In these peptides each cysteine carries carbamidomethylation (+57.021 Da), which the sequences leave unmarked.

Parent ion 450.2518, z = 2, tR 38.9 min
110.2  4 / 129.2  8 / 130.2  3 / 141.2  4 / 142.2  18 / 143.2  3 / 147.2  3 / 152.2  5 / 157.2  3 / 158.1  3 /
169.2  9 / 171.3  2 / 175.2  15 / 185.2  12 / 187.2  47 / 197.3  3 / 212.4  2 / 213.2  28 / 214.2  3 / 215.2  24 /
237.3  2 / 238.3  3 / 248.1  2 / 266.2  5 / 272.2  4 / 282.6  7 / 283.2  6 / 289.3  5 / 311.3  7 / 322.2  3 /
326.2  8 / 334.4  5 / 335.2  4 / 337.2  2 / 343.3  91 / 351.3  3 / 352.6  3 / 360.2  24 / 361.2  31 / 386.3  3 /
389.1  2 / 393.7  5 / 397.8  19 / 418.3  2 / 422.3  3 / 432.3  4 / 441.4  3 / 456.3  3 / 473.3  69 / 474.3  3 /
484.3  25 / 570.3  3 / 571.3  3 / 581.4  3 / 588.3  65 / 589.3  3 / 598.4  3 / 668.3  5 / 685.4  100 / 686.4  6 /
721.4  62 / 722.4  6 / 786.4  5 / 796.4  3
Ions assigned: y1+ +R (175.2), y2+ +N (289.3), y3+ +A (360.2), y4+ +I (473.3), y5+ +D (588.3), y6+ +P (685.4), y6++ (343.3), y7+ +T (786.4), b2+ +IT (215.2), y1-H2O+ (157.2), y1-NH3+ (158.1), y2-NH3+ (272.2), y4-NH3+ (456.3), y5-H2O+ (570.3), y6-NH3+ (668.3), a2+ (187.2), y4+ 13C (474.3), y5+ 13C (589.3), y6+ 13C (686.4)
Proposed peptide: ITPDIANR
Chance of being right: 99%
Modified residues: none
Calculated monoisotopic mass: 898.4872 Da
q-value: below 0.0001
From protein: Putative virion structural protein 8 (SPN3US_0081, G5DEH4)
Protein positions: 408-415
Organism: Salmonella phage

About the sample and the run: Organism(s): Salmonella phage SPN3US. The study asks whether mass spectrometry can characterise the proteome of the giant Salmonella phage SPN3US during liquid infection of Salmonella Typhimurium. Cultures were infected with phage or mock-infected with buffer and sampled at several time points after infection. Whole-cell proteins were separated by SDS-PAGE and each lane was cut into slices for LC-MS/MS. Recorded for this sample: material: cells; medium: M9CA medium with glucose. Peptides were produced with trypsin as the protease. MS instrument: Orbitrap Fusion Lumos. Fragment tolerance: 0.5 m/z.